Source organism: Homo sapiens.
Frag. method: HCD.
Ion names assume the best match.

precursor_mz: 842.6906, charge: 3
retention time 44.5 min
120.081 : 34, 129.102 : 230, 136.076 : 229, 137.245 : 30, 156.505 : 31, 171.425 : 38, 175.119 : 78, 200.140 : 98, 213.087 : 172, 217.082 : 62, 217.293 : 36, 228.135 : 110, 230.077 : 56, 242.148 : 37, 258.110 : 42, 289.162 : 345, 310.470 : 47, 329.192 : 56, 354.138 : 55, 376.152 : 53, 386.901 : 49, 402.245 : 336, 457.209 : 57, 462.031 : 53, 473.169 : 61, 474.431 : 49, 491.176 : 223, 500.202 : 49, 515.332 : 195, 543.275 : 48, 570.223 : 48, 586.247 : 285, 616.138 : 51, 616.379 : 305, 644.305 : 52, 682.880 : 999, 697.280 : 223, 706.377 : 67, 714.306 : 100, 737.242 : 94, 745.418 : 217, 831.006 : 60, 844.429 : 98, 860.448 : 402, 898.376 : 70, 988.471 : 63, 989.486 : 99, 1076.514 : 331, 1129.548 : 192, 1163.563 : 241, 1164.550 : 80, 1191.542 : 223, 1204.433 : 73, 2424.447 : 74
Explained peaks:
- y1, 175.12
- y2, 289.16
- y3, 402.25
- y4, 515.33
- y5, 616.38
- y6, 745.42
- y7, 860.45
- y8, 989.49
- y9, 1076.51
- y10, 1191.54
- b2, 228.14
- b4, 457.21
- b5, 586.25
- b6, 714.31
- y15-17(2+), 898.38
- b6-17, 697.28
- a2, 200.14
- int. PD, 213.09
- int. SE, 217.08
- int. DN, 230.08
- int. EQ, 258.11
- int. PDY, 376.15
- int. PDYD, 491.18
- int. PDYDMD, 737.24
- imm. Y, 136.08
Proposed peptide: NLDNEQPDYDMDSEDETLLNR
Confidence in the match: 99%
Close rivals: none in contention
Mods: none | Elemental formula: C102H156N28O45S | Error: -0.0 ppm | Share of listed intensity explained: 59% | Bond coverage: 14 of 20 | Protein match: Enhancer of polycomb homolog 2 (EPC2, Q52LR7) | Protein's organism: Homo sapiens | Measured neutral mass: 2525.050 Da